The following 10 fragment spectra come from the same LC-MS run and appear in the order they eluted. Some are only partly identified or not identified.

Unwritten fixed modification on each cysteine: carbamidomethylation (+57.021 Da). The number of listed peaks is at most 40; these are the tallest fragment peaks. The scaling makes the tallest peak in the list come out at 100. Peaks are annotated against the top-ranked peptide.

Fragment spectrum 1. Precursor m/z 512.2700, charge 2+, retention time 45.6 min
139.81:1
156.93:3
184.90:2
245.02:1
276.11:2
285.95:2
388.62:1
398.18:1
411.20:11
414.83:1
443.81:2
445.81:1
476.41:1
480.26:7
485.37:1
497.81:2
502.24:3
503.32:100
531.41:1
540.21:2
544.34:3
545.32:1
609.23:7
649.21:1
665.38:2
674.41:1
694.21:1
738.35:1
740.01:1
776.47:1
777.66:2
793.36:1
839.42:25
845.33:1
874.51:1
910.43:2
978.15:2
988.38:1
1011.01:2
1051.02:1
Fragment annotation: 276.11 (y2) | 480.26 (y4) | 609.23 (y5) | 839.42 (y7) | 184.90 (b2) | 285.95 (b3) | 544.34 (b5) | 411.20 (y7-18(2+)) | 503.32 (p-18(2+))
Hits:
1. IATEEGFTR (near certain, 99%)
Modifications: none | Intensity explained: 77% | Organism: Desulfonema magnum

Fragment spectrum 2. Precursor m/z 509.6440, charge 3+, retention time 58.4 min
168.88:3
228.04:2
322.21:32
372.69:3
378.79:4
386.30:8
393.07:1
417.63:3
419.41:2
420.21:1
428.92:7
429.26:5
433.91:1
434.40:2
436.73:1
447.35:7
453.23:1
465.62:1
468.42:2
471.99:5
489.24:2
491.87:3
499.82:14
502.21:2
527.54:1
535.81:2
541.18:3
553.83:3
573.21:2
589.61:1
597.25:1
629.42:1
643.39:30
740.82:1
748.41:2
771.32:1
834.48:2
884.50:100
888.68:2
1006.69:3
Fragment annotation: 378.79 (y6(2+)) | 499.82 (y8(2+)) | 322.21 (b6(2+)) | 386.30 (b7(2+)) | 643.39 (y5 or b6) | 884.50 (y7 or b8)
Hits:
1. TAEDILKLKNIIR (likely, 75%)
2. none of these (long shot, 25%)

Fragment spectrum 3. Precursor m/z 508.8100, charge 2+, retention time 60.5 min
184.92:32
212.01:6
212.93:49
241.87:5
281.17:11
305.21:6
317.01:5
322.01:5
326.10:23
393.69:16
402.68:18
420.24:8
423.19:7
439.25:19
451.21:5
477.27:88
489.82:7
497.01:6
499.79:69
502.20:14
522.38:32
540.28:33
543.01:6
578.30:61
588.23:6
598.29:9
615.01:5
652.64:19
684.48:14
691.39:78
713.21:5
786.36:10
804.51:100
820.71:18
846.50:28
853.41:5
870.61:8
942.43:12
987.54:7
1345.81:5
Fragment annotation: 420.24 (y4) | 477.27 (y5) | 578.30 (y6) | 691.39 (y7) | 804.51 (y8) | 402.68 (y8(2+)) | 326.10 (b3) | 439.25 (b4) | 540.28 (b5) | 684.48 (b7) | 870.61 (b9) | 393.69 (y8-18(2+)) | 522.38 (b5-18) | 499.79 (p-18(2+))
Hits:
1. VLILTGSGEK (near certain, 99%)
Modifications: none | Intensity explained: 66% | Organism: Desulfonema magnum

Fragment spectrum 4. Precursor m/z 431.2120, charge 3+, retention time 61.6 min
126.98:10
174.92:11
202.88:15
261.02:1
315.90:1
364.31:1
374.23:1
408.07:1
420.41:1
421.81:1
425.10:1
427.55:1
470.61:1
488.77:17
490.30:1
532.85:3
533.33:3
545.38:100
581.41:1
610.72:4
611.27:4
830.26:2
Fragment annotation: 488.77 (y9(2+)) | 545.38 (y10(2+)) | 610.72 (y11(2+)) | 202.88 (b2) | 174.92 (a2)
Hits:
1. AMIDGGFMAHNK (very likely, 90%)
Modifications: none | Intensity explained: 80% | Organism: Desulfonema magnum

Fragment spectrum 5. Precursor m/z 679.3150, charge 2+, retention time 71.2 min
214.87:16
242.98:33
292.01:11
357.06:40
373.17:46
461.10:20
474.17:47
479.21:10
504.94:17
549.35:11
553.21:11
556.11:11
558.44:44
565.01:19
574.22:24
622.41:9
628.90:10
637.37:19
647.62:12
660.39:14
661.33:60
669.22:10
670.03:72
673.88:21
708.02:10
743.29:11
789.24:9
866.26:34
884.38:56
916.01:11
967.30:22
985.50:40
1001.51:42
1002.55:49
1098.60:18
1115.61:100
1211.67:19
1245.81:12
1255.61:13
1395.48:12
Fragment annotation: 373.17 (y3) | 474.17 (y4) | 660.39 (y5) | 789.24 (y6) | 1001.51 (y8) | 1115.61 (y9) | 558.44 (y9(2+)) | 242.98 (b2) | 357.06 (b3) | 884.38 (b7) | 985.50 (b8) | 1211.67 (b10) | 1098.60 (y9-17) | 549.35 (y9-18(2+)) | 866.26 (b7-18) | 967.30 (b8-18) | 670.03 (p-18(2+))
Hits:
1. IENPDEWTPEK (near certain, 99%)
Modifications: none | Intensity explained: 62% | Organism: Desulfonema magnum

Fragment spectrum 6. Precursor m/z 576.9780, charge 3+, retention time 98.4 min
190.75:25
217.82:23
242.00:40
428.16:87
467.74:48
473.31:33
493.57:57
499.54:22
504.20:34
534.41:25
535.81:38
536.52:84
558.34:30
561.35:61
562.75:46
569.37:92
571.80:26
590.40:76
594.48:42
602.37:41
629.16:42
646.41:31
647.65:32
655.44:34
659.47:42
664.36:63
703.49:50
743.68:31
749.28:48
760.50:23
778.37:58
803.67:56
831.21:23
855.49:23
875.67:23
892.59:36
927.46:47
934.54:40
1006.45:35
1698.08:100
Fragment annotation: 473.31 (y5) | 602.37 (y6) | 659.47 (y7) | 855.49 (y9) | 428.16 (y9(2+)) | 493.57 (y10(2+)) | 535.81 (b10(2+)) | 629.16 (b12(2+)) | 749.28 (b15(2+)) | 778.37 (b16(2+)) | 499.54 (b5 or y15-17(3+)) | 655.44 (b13-18(2+) or y13-18(2+)) | 664.36 (y13(2+) or b13(2+))
Hits:
1. DTGKPIMMPVGEAGLGR (near certain, 99%)
Modifications: none | Intensity explained: 33% | Organism: Desulfonema magnum

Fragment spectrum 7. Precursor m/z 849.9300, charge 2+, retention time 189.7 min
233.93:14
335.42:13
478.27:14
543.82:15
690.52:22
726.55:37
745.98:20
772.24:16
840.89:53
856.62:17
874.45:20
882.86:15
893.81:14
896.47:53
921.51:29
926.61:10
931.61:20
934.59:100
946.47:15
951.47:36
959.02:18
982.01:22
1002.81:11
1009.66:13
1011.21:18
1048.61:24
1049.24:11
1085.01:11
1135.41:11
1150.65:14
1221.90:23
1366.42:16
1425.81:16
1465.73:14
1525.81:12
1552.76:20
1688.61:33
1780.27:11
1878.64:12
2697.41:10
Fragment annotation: 233.93 (y2) | 690.52 (y6) | 934.59 (y8) | 1221.90 (y11) | 745.98 (y14(2+)) | 478.27 (b5) | 896.47 (b9) | 1009.66 (b10) | 1366.42 (b13) | 1465.73 (b14) | 1552.76 (b15) | 840.89 (p-18(2+))
Hits:
1. [Gln->pyro-Glu]-QPGVLSEAMLDELVSK (near certain, 99%)
Modifications: cyclisation to pyroglutamate on the N-terminus | Intensity explained: 42% | Organism: Desulfonema magnum

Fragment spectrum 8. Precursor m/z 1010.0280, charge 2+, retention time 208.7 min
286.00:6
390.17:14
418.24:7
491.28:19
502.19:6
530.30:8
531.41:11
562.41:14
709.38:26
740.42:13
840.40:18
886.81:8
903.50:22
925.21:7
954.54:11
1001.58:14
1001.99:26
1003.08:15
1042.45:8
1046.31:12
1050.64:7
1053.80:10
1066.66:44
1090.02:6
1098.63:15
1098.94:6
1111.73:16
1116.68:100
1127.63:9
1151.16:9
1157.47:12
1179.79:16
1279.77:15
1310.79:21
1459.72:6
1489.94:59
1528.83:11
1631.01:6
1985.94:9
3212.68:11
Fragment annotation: 390.17 (y3) | 491.28 (y4) | 562.41 (y5) | 709.38 (y6) | 840.40 (y7) | 1116.68 (y9) | 1279.77 (y10) | 1489.94 (y12) | 925.21 (y15(2+)) | 530.30 (b5) | 740.42 (b7) | 903.50 (b8) | 1066.66 (b9) | 1179.79 (b10) | 1310.79 (b11) | 1528.83 (b13) | 1098.63 (y9-18) | 502.19 (a5)
Hits:
1. LGMLDPLYYLMFATNEK (near certain, 99%)
Modifications: none | Intensity explained: 65% | Organism: Desulfonema magnum

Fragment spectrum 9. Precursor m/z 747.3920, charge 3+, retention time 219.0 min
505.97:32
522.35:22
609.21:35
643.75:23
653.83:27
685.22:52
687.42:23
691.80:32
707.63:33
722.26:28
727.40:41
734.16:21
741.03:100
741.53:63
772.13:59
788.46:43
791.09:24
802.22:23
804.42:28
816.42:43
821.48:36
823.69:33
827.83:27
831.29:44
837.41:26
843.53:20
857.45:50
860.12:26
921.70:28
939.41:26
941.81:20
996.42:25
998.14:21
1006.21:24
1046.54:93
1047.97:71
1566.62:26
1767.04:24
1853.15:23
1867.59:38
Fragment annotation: 522.35 (y4) | 609.21 (y5) | 722.26 (y6) | 837.41 (y7) | 691.80 (y12(2+)) | 921.70 (y16(2+)) | 788.46 (b7) | 816.42 (b15(2+)) | 860.12 (b16(2+)) | 998.14 (b18(2+)) | 1047.97 (b19(2+)) | 741.53 (p-18(3+))
Hits:
1. ADVIEFIANMSVLDLSEM[Oxidation]VK (very likely, 85%)
2. none of these (long shot, 15%)
Modifications: oxidation on M18 | Intensity explained: 31% | Organism: Desulfonema magnum

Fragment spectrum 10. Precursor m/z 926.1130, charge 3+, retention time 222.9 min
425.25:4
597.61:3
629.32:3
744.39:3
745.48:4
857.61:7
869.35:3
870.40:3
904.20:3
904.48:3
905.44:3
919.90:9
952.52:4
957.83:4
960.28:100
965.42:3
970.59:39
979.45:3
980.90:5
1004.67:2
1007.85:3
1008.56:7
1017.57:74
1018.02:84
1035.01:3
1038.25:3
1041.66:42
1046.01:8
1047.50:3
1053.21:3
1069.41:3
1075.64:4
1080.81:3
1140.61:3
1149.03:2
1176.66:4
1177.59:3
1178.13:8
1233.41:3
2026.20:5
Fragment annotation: 425.25 (y3) | 629.32 (y5) | 970.59 (y8) | 1041.66 (y9) | 904.20 (b17(2+)) | 960.28 (b18(2+)) | 1176.66 (b22(2+)) | 952.52 (y8-18) | 919.90 (p-18(3+))
Hits:
1. LEYAPIGFGDDLPYAIALLDFGDYK (very likely, 90%)
Modifications: none | Intensity explained: 44% | Organism: Desulfonema magnum

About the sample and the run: Taxonomy: Desulfonema magnum str. Montpellier. The study asks how the sulfate-reducing Desulfobacteraceae family achieves its broad substrate range, using proteogenomics of six representative species grown on many substrates. This dataset holds shotgun proteomes of Desulfonema magnum cells grown with different single organic substrates (aliphatic acids and aromatic compounds), one run per substrate here. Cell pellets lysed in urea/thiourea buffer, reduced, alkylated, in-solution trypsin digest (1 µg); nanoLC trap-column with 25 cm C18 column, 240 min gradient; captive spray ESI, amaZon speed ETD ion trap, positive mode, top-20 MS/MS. Sample conditions: material: cells; medium: phenylacetate; extract: whole-cell lysate, in-solution tryptic digest (shotgun). The peptides result from digestion with trypsin. Tandem mass spectra were obtained on Bruker Daltonics amaZon series. Fragment m/z values are accurate only to about 0.5.